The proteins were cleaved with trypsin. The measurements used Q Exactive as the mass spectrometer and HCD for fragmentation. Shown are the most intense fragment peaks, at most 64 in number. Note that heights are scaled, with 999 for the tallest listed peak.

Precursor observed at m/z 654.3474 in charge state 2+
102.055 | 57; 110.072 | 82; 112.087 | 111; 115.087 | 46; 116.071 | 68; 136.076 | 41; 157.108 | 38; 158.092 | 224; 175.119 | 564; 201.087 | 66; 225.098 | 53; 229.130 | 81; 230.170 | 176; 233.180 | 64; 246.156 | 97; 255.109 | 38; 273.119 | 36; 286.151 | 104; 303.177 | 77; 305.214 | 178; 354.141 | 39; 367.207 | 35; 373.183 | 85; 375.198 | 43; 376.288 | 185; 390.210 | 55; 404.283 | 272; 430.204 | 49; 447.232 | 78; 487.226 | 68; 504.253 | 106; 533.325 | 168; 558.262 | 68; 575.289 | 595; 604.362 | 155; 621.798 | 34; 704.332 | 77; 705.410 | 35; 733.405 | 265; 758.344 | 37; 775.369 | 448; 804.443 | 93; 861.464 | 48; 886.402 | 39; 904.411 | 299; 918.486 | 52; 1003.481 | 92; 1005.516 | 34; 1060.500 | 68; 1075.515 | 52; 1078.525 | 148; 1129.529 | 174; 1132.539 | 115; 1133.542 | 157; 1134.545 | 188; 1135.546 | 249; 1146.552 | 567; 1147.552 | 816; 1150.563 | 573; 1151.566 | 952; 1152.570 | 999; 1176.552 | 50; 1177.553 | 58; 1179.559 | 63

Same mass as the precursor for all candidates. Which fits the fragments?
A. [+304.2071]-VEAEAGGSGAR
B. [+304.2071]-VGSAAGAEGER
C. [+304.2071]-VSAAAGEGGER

Choose A, [+304.2071]-VEAEAGGSGAR. The counts of b and y ions that match are 18 for A, 3 for B and 3 for C.

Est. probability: 0.99
Fragment annotation: 575.289 y7; 175.119 y1; 775.369 y9; 904.411 y10; 404.283 b1; 733.405 b4; 158.092 y1-NH3; 376.288 a1; 305.214 intact tag; 533.325 b2; 604.362 b3; 112.087 imm. R-NH3; 504.253 y6; 286.151 y3-NH3; 246.156 y2; 804.443 b5; 373.183 y4-NH3; 229.130 y2-NH3; 447.232 y5; 303.177 y3; 704.332 y8; 487.226 y6-NH3; 558.262 y7-NH3; 201.087 internal-EA; 102.055 imm. E; 390.210 y4; 918.486 b7; 430.204 y5-NH3; 861.464 b6; 886.402 y10-H2O; 157.108 y1-H2O; 758.344 y9-NH3; 273.119 internal-AGGS; 705.410 a4; 1005.516 b8